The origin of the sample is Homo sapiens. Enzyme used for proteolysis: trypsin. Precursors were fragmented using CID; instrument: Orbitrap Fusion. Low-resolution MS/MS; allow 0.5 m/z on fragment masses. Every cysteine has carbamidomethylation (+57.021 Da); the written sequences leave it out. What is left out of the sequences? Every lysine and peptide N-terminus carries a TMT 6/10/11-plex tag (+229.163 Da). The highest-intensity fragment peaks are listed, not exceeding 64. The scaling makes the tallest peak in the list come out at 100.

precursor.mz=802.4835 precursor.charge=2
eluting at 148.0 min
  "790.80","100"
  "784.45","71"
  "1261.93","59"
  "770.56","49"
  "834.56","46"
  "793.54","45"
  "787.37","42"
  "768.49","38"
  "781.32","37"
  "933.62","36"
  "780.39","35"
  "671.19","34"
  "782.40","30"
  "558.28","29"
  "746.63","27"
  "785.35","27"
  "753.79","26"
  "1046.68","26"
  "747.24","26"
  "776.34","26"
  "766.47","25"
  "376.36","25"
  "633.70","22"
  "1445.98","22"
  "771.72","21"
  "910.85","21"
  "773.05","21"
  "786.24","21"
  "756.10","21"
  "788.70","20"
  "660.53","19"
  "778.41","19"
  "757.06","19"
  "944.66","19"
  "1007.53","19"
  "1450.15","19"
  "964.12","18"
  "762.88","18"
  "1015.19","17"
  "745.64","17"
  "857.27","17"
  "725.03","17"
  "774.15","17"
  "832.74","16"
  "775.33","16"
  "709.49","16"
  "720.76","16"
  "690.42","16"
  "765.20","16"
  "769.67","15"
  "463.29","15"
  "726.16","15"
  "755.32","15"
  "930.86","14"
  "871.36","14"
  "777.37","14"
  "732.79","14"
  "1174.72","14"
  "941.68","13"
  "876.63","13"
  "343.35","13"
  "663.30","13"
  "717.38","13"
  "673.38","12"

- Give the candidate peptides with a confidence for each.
  ISQIVSSITASLR [99%]

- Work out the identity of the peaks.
  y6 660.53, y7 747.24, y8 834.56, y9 933.62, y10 1046.68, y11 1174.72, y12 1261.93, b1 343.35, b3 558.28, b4 671.19, b5 770.56, b7 944.66, precursor-H2O 2+ 793.54, b5 M+1 771.72